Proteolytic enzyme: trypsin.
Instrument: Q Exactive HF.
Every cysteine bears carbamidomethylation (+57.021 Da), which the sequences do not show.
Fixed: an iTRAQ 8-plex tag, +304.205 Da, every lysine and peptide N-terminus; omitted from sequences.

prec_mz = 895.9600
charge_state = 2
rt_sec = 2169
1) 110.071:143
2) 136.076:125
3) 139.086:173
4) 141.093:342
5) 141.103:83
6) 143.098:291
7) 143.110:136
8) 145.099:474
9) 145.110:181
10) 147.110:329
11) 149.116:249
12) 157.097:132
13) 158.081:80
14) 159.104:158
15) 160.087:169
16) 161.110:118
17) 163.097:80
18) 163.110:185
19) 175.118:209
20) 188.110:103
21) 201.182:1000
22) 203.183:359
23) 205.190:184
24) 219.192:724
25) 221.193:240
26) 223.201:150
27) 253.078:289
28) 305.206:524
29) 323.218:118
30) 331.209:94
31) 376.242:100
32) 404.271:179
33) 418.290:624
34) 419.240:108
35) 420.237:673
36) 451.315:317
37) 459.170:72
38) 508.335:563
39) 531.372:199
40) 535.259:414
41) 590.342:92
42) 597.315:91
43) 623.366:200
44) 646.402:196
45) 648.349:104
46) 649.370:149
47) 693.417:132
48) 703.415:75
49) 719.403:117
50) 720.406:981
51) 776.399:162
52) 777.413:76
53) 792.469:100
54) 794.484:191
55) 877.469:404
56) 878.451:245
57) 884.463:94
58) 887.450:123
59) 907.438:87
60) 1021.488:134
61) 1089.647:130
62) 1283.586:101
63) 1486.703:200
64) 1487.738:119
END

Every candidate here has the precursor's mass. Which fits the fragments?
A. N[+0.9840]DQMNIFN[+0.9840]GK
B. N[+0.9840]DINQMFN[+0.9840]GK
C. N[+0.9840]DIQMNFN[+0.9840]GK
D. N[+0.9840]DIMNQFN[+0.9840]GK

It's C: N[+0.9840]DIQMNFN[+0.9840]GK. Series b and y, matched ions: 7 for A, 8 for B, 11 for C and 8 for D.

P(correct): 99%
Interpreted peaks: {"b1": 420.237, "y1": 451.315, "y2": 508.335, "b2": 535.259, "y3": 623.366, "b3": 648.349, "b4": 776.399, "y5": 884.463, "precursor-NH3^2": 887.450, "b5": 907.438, "b6": 1021.488, "b8": 1283.586}